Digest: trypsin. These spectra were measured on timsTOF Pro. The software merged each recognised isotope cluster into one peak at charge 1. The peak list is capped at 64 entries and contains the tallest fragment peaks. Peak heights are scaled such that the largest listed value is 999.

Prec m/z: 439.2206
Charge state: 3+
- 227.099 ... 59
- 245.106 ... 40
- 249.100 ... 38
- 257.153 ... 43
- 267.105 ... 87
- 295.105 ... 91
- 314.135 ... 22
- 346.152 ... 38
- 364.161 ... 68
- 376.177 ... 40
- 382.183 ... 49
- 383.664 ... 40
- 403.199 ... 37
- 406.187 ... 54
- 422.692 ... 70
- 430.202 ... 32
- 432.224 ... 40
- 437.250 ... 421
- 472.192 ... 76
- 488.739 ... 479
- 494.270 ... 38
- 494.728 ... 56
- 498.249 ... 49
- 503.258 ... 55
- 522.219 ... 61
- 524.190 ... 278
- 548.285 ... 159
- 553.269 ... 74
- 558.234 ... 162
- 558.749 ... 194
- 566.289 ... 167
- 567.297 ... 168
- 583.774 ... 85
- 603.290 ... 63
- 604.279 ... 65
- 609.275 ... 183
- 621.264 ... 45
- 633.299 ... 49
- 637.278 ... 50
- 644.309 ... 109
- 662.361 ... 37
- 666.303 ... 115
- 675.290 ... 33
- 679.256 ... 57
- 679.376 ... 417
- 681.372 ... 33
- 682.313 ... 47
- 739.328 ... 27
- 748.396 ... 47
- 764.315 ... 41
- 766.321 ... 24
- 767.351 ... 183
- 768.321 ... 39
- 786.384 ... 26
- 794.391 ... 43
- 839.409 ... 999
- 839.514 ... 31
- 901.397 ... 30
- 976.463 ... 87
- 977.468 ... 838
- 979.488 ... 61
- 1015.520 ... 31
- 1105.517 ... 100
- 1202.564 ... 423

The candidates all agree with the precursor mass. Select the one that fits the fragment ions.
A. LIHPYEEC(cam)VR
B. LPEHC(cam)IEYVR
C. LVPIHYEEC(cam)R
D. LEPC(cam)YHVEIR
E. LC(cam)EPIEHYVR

B - LPEHC(cam)IEYVR. Ion types: b and y; matched: 1 for A, 10 for B, 1 for C, 3 for D and 2 for E.

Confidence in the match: 0.99
Interpreted peaks: y6 at 839.409, y7++ at 488.739, y9 at 1202.564, y3 at 437.250, y5 at 679.376, internal PEHC(cam) at 524.190, y4 at 566.289, y4-H2O at 548.285, y8 at 1105.517, y7 at 976.463, y8++ at 553.269, internal PEH at 364.161, b5 at 637.278, internal PEH-H2O at 346.152, y5-NH3 at 662.361, internal PEHC(cam)IE at 766.321